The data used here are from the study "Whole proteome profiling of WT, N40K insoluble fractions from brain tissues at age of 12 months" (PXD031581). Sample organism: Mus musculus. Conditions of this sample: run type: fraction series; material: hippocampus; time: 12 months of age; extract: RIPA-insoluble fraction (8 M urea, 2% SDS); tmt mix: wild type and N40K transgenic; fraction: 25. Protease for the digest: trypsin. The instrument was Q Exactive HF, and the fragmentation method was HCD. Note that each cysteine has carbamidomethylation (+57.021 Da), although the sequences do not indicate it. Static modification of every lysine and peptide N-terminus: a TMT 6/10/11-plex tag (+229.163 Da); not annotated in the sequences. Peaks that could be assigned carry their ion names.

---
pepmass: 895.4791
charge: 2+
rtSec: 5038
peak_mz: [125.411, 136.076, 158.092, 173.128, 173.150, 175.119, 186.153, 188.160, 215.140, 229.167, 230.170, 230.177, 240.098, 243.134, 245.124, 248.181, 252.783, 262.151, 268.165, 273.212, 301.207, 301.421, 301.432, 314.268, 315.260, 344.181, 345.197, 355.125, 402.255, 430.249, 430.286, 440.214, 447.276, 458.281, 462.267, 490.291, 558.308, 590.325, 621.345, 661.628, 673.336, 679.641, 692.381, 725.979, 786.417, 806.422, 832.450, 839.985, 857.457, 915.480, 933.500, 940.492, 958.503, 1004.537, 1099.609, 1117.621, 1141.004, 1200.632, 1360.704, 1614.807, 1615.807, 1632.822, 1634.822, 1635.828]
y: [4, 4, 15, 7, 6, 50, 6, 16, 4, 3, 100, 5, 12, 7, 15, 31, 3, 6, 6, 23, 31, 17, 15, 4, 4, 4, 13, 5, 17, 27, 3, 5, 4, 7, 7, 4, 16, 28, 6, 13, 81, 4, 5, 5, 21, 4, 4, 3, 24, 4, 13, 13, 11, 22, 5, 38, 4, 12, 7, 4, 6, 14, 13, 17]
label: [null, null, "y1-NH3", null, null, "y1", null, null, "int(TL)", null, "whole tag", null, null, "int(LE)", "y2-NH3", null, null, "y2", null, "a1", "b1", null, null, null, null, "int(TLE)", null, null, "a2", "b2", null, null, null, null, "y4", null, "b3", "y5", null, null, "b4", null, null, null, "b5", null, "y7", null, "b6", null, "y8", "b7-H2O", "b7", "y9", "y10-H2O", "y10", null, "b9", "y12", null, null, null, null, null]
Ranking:
#1 AEQDIATLEQSISR: 99%
PTMs: only the fixed ones
Precursor error: +0.9 ppm
Source protein: Leucine-rich repeat flightless-interacting protein 2 (Lrrfip2, Q91WK0)
Organism: Mus musculus